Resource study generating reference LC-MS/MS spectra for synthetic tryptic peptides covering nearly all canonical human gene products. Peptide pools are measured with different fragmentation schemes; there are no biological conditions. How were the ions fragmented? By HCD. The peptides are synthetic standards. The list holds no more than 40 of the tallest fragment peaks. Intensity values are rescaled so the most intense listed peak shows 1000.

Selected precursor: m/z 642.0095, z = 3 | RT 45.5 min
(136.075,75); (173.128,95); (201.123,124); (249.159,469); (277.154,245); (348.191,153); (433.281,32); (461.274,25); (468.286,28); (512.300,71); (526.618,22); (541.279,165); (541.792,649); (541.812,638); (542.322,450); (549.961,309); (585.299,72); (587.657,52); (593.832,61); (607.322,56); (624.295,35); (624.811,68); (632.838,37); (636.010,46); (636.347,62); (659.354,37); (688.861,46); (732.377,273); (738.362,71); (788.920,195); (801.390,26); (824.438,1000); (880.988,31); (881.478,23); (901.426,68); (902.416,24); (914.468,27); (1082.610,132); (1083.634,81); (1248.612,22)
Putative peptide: YIAISKPLHYMTIMSR
Confidence: 0.99
Other possibilities: none close
Mass error: -2.3 ppm
Matched intensity: 60%
Observed mass: 1923.007 Da
Residues whose order the peaks leave open: P7-H9, T12-R16
Identified fragments:
(136.075,75) Imm-Y; (173.128,95) internal IS-CO; (201.123,124) internal IS; (249.159,469) a2; (277.154,245) b2; (348.191,153) b3; (433.281,32) a4; (461.274,25) b4; (468.286,28) n/a; (512.300,71) b9^2; (526.618,22) n/a; (541.279,165) n/a; (541.792,649) n/a; (541.812,638) n/a; (542.322,450) n/a; (549.961,309) y14^3; (585.299,72) n/a; (587.657,52) y15^3; (593.832,61) b10^2; (607.322,56) y5; (624.295,35) n/a; (624.811,68) y10^2; (632.838,37) n/a; (636.010,46) precursor-H2O^3; (636.347,62) precursor-H2O^3 13C; (659.354,37) b11^2; (688.861,46) y11^2; (732.377,273) y12^2; (738.362,71) y6; (788.920,195) y13^2; (801.390,26) n/a; (824.438,1000) y14^2; (880.988,31) n/a; (881.478,23) n/a; (901.426,68) y7; (902.416,24) n/a; (914.468,27) n/a; (1082.610,132) n/a; (1083.634,81) n/a; (1248.612,22) y10